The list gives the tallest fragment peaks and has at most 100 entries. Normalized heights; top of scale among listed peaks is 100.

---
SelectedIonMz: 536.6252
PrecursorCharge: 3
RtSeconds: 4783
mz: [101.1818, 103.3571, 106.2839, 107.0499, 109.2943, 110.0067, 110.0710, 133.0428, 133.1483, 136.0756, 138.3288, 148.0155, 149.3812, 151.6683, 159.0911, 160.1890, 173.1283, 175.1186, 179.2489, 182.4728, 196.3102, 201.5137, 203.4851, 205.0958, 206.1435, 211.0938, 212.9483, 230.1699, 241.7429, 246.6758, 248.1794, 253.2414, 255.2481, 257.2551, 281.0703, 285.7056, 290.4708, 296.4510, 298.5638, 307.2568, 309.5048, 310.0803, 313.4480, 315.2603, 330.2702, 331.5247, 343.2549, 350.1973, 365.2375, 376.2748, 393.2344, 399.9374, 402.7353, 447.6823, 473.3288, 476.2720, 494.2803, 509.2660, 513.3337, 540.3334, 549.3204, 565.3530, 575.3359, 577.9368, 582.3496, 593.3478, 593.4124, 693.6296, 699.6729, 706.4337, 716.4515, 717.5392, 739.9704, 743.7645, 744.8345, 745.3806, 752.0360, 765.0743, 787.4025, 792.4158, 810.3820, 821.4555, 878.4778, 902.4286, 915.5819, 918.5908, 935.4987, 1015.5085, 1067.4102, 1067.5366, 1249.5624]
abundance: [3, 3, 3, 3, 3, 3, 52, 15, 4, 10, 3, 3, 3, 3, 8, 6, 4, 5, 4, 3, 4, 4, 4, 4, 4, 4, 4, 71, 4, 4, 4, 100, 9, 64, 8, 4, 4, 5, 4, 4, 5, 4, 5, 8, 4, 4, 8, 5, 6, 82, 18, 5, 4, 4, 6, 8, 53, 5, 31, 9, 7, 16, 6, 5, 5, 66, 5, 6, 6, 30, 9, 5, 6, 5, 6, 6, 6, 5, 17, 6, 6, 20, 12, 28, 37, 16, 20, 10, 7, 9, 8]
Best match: (tmt)-YTVLN(deam)GGC(cam)HK(tmt) (99%)
Mods: a TMT 6/10/11-plex tag on the N-terminus, deamidation on N5, carbamidomethylation on C8 and a TMT 6/10/11-plex tag on K10
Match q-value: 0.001
Precursor neutral mass: 1606.854 Da
Order not shown by the fragments: none
Fragment assignments: Imm-H at 110.0710; Imm-C(cam) at 133.0428; Imm-Y at 136.0756; whole tag at 230.1699; a1+ at 365.2375; y1+ at 376.2748; b1+ at 393.2344; b2-H2O+ at 476.2720; b2+ at 494.2803; y2+ at 513.3337; a3+ at 565.3530; b3-H2O+ at 575.3359; b3+ at 593.3478; b4+ at 706.4337; y5+ at 787.4025; b5+ at 821.4555; b6+ at 878.4778; y6+ at 902.4286; b7+ at 935.4987; y7+ at 1015.5085

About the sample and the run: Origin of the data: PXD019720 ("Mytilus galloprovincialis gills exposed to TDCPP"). Sample origin: Mytilus galloprovincialis. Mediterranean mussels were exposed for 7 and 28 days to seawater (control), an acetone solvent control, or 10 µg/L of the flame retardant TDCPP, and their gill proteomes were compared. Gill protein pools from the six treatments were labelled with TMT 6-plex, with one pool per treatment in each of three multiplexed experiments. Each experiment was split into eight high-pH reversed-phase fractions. Sample conditions: run type: fraction series; material: gills; mixed conditions: control, solvent control (acetone) and TDCPP 10 µg/L at 7 and 28 days; extract: high pH reversed-phase peptide fraction; fraction: fraction 7. The proteins underwent trypsin digestion. Instrument for these spectra: LTQ Orbitrap Elite.